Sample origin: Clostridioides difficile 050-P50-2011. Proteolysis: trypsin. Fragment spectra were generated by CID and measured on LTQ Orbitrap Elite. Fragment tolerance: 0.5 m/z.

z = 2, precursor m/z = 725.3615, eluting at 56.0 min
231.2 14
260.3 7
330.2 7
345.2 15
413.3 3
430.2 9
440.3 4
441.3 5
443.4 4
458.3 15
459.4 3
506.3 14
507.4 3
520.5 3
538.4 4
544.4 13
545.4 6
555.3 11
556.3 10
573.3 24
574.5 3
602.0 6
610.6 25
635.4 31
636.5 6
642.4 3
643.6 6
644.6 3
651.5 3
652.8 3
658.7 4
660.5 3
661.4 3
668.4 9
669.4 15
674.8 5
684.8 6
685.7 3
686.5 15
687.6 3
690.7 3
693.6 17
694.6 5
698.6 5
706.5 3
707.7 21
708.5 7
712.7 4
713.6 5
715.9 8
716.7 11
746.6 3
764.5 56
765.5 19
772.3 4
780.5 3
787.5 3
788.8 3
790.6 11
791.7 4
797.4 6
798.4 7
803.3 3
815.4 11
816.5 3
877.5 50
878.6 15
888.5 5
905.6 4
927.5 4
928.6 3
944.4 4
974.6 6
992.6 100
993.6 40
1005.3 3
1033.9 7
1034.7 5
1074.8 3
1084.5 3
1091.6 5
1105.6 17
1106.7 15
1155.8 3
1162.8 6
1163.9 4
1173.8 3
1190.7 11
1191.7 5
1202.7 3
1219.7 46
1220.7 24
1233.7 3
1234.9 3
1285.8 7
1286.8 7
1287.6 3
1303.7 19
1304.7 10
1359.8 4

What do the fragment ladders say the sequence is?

Neutral precursor mass: 1448.708 Da, from m/z 725.3615 at charge 2+.

y ladder as read from the C-terminus, with water plus a proton (19.018) as the base:
y2 260.3: +241.3 = a gap (could be K/Q + L/I, in either order)
y4 506.3: +246.0 = a gap (could be D + M, or F + V, or M(+15.99) + V, in either order)
y5 635.4: +129.1 = E
y6 764.5: +129.1 = E
y7 877.5: +113.0 = L/I
y8 992.6: +115.1 = D
y9 1105.6: +113.0 = L/I
y10 1219.7: +114.1 = N
Intact peptide (MH+) less the final y ion: 230.0 = a gap (could be D + D, or E + T, or M + V, in either order)

Starting from a proton (1.007), the b series reads from the N-terminus:
b2 231.2: +230.2 = a gap (could be D + D, or E + T, or M + V, in either order)
b3 345.2: +114.0 = N
b4 458.3: +113.1 = L/I
b5 573.3: +115.0 = D
b6 686.5: +113.2 = L/I
b7 815.4: +128.9 = E
b8 944.4: +129.0 = E
b9 1091.6: +147.2 = tentatively F, or M(+15.99)
b10 1190.7: +99.1 = V
b11 1303.7: +113.0 = L/I
Gap between the last b ion and the whole peptide (MH+, less water): 128.0 = K/Q

These singly charged ions give only part of the sequence: <gap 230.2>NLDLEE<gap 147.2>VL(K/Q). Read L as L or I.

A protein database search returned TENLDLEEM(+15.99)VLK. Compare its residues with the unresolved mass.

TE accounts for the 230.2 gap (calc. 230.090).
M(+15.99) accounts for the 147.2 gap (calc. 147.035).
Calculated mass 1448.707 Da; observed 1448.708 Da.

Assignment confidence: very strong
Explained peaks:
231.2  b2
260.3  y2
345.2  b3
430.2  a4 or y7-H2O 2+
440.3  b4-H2O
441.3  b4-NH3
458.3  b4
459.4  b4 isotope
506.3  y4
507.4  y4 isotope
544.4  y9-H2O 2+
555.3  b5-H2O
573.3  b5
610.6  y10 2+
635.4  y5
636.5  y5 isotope
668.4  b6-H2O
669.4  b6-NH3
686.5  b6
687.6  b6 isotope
716.7  prec-H2O 2+
764.5  y6
765.5  y6 isotope
797.4  b7-H2O
798.4  b7-NH3
815.4  b7
816.5  b7 isotope
877.5  y7
878.6  y7 isotope
927.5  b8-NH3
928.6  b8-NH3 isotope
944.4  b8
974.6  y8-H2O
992.6  y8
993.6  y8 isotope
1091.6  b9
1105.6  y9
1190.7  b10
1191.7  b10 isotope
1202.7  y10-NH3
1219.7  y10
1220.7  y10 isotope
1303.7  b11
1304.7  b11 isotope